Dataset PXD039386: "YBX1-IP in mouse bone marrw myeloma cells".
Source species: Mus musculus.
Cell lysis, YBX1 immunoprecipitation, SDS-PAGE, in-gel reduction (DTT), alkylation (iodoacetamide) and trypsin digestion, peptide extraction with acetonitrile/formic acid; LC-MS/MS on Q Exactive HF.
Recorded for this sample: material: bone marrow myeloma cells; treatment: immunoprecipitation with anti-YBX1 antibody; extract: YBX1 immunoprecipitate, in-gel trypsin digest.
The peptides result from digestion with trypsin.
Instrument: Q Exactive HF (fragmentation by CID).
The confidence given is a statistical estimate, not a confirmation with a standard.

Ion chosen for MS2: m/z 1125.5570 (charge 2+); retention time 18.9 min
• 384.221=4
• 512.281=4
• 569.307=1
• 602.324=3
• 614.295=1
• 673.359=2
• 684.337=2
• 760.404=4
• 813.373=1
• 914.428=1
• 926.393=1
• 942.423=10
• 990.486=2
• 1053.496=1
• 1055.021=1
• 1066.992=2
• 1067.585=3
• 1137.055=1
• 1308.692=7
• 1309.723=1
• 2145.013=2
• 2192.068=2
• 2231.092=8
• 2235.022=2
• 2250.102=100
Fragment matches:
* 602.324 = y5
* 673.359 = y6 +A
* 760.404 = y7 +S
* 1067.585 = y10 +PPL
* 1308.692 = y13 +PSG
* 990.486 = y19++
* 384.221 = b4
* 512.281 = b5 +Q
* 569.307 = b6 +G
* 684.337 = b7 +D
* 813.373 = b8 +E
* 942.423 = b9 +E
* 914.428 = a9
* 2250.102 = precursor
Candidates, best first:
  AAQLQGDEEPSGPPLSAQAQQK: 99%
Mods: none; Chemical formula: C94H152N28O36; Calculated mass: 2249.0924 Da; Mass error: +3.1 ppm; Explained intensity: 87%; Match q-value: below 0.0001; Measured neutral mass: 2249.099 Da